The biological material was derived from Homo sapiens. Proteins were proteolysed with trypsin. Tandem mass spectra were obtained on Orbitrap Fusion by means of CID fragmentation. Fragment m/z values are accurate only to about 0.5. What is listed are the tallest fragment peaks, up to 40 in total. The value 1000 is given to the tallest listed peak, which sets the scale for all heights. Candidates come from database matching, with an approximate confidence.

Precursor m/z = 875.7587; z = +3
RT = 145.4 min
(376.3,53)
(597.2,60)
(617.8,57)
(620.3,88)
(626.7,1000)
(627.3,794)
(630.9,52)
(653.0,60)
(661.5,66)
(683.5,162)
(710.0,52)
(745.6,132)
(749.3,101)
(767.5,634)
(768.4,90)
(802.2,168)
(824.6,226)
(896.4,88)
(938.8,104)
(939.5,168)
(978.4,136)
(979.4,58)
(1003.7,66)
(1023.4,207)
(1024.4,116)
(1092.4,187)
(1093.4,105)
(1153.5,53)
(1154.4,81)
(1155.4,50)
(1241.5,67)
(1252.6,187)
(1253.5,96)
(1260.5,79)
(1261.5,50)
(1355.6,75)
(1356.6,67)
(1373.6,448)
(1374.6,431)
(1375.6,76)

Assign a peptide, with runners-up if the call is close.
EVDYLETQNPALPC(cam)VEFDEK(tmt)
Estimated confidence: 99%
Close rivals: none close

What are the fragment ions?
626.7 (y8^2), 767.5 (y11^2), 1373.6 (b12), 1374.6 (b12 iso1), 824.6 (y12^2), 1092.4 (b9), 1252.6 (y8), 939.5 (y14^2), 683.5 (y9^2), 978.4 (b8), 1093.4 (b9 iso1), 749.3 (b6), 1253.5 (y8 iso1), 896.4 (y5), 620.3 (y3 or b5), 1260.5 (b11), 1355.6 (b12-H2O), 979.4 (b8 iso1), 376.3 (y1), 630.9 (b11^2), 710.0 (y10-H2O^2), 1261.5 (b11 iso1)

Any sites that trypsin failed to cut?
No missed cleavages.

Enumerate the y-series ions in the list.
y1, y5, y8, y9, y11, y12 and y14.

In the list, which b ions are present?
b6, b8, b9, b11 and b12.

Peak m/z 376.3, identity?
The peak at m/z 376.3 belongs to y1, i.e. the last residue (K), charge 1+.